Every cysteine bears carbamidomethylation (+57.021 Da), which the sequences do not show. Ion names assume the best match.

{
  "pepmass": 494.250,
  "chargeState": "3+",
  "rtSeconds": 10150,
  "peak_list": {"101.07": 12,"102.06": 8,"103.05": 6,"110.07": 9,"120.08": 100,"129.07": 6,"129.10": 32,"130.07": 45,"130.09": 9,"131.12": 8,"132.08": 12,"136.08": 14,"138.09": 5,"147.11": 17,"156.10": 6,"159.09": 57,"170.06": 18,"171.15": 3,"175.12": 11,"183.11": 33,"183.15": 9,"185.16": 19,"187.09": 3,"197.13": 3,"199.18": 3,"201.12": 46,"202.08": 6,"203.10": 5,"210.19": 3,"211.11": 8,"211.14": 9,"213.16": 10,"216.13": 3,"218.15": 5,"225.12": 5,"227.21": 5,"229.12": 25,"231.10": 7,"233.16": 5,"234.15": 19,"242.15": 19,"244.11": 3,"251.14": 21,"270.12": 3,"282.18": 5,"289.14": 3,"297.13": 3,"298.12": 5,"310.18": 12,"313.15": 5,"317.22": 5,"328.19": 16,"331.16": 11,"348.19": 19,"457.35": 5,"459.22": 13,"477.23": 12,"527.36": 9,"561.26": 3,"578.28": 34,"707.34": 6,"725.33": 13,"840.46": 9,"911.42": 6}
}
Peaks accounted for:
y1 +K	147.11
y2 +S	234.15
y3 +N	348.19
y4 +E	477.23
y5 +T	578.28
y7 +WF	911.42
b2 +EV	229.12
b3 +V	328.19
y1-H2O	129.10
y1-NH3	130.09
y2-H2O	216.13
y3-NH3	331.16
y4-H2O	459.22
y5-NH3	561.26
y6-H2O	707.34
b2-H2O	211.11
b3-H2O	310.18
a1	102.06
a2	201.12
int VL-CO	185.16
int NS	202.08
int TE-CO	203.10
int VL	213.16
int TE	231.10
immonium F	120.08
immonium W	159.09
Leading candidate: EVVLQ(deam)WFTENSK
Certainty: high
Modified residues: deamidation on Q5 | Elemental formula: C68H101N15O22 | Explained intensity: 59% | From protein: Aminopeptidase N (ANPEP, P15144) | Location: 956-967 | Observed mass: 1479.728 Da

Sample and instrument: The sample is from Homo sapiens. Sample details: material: primary fibroblasts; treatment: interleukin 1-beta; extract: cytoplasmic fraction; method: Q Exactive, data-dependent, label-free. The proteins were cleaved with trypsin. The method of fragmentation was HCD.